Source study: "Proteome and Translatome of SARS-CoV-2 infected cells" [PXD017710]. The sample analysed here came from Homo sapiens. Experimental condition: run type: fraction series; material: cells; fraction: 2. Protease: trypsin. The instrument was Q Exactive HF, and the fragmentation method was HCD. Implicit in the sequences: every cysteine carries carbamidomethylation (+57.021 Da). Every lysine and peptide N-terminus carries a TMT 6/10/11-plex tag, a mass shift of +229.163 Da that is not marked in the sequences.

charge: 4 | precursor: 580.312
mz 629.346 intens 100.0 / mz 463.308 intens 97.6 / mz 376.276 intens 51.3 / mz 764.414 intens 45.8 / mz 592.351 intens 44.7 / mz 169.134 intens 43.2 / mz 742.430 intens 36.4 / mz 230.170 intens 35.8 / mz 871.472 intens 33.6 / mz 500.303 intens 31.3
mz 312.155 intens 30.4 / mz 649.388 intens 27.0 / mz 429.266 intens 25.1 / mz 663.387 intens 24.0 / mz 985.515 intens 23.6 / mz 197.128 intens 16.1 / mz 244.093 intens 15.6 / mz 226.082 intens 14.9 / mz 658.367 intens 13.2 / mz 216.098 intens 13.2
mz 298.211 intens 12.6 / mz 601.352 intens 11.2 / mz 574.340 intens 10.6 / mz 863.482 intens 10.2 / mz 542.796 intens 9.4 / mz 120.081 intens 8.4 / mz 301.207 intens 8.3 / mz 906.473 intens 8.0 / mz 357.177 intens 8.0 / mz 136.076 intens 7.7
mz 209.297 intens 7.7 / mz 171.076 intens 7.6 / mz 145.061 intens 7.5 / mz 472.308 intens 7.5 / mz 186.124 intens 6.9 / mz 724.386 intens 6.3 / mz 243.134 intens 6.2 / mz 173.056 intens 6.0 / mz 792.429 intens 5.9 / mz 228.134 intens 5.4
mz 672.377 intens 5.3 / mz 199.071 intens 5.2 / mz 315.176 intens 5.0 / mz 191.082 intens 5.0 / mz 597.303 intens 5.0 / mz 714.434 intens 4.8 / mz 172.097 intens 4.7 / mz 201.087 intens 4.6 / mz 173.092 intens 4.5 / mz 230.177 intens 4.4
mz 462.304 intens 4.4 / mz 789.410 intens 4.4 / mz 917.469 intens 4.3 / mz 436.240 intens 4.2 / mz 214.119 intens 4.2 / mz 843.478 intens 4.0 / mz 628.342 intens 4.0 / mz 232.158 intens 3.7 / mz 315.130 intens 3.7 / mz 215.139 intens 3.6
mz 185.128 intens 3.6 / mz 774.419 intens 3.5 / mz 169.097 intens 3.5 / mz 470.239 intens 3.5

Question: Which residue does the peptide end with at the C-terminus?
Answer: Residue: lysine (K).

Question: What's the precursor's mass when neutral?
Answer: Evaluating 4 × (m/z − 1.00728) gives 2317.219 Da.

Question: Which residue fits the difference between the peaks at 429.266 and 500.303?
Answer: A residue mass of 71.037, that of alanine (A), matches the observed gap of 71.037.

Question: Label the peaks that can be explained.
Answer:
mz,ion
376.276,y1
463.308,y2
232.158,y2²⁺
592.351,y3
663.387,y4
792.429,y5
906.473,y6
724.386,y12²⁺
301.207,b1
429.266,b2
500.303,b3
629.346,b4
742.430,b5
871.472,b6
985.515,b7
574.340,y3-H2O
774.419,y5-H2O
472.308,a3
601.352,a4
714.434,a5
843.478,a6
145.061,int(SG)
173.092,int(AE-CO)
185.128,int(AL)
186.124,int(NV-CO)
201.087,int(AE)
214.119,int(NV)
215.139,int(EL-CO)
216.098,int(SGA)
226.082,int(EN-H2O)
228.134,int(LN)
243.134,int(EL)
244.093,int(EN)
315.130,int(NEA)
357.177,int(LEN)
230.170,tag ion

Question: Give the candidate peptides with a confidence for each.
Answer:
1) AQAELENVSGALNEAESK: 0.99

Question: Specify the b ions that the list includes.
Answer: b1, b2, b3, b4, b5, b6 and b7.

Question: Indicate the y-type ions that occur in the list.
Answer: y1, y2, y3, y4, y5, y6 and y12.

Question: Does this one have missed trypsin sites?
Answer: None present.

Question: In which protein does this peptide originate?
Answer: Myosin-14 (MYH14, Q7Z406), residues 1302 to 1319.